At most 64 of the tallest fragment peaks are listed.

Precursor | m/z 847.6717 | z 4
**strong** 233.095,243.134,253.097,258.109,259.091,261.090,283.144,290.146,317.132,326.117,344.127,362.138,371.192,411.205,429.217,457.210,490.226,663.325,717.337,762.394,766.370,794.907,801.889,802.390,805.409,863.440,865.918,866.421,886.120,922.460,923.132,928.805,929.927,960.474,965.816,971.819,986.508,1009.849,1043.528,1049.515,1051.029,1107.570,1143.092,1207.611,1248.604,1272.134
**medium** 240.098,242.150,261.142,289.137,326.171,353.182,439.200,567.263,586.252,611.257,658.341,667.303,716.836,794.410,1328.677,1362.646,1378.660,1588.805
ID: EMTLEQLEEALEKLQAVVAERQETEAEDR 0.99
Modifications: none; Monoisotopic mass: 3386.6511 Da; Cleavages seen: 20 of 28; Neutral mass: 3386.658 Da
Interpreted peaks: 233.095 a2; 240.098 int. EQ-18; 242.150 int. QL; 243.134 int. LE; 258.109 int. EQ; 259.091 int. EE; 261.090 b2; 290.146 y2; 344.127 b3-18; 353.182 int. LEQ-18; 362.138 b3; 371.192 int. LEQ; 457.210 b4-18; 490.226 y4; 567.263 y9^2; 586.252 b5-18; 667.303 y11^2; 716.836 y12^2; 717.337 y12^2 iso1; 762.394 y20^3; 766.370 y13^2; 801.889 y14^2; 802.390 y14^2 iso1; 805.409 y21^3; 865.918 y15^2; 866.421 y15^2 iso1; 886.120 y23^3; 922.460 y16^2; 928.805 y24^3; 971.819 y25^3; 986.508 y17^2; 1051.029 y18^2; 1107.570 y19^2; 1143.092 y20^2; 1207.611 y21^2; 1272.134 y22^2; 1328.677 y23^2

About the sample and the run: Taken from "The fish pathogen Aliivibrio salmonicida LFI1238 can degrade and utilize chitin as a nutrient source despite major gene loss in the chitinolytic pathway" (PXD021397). The biological source of the sample is Aliivibrio salmonicida LFI1238. Sample details: strain: LFI1238; medium: minimal medium with 1% beta-chitin as sole carbon source; time: mid-exponential phase. The proteins were cleaved with trypsin. Fragmentation by HCD; spectra measured on Q Exactive.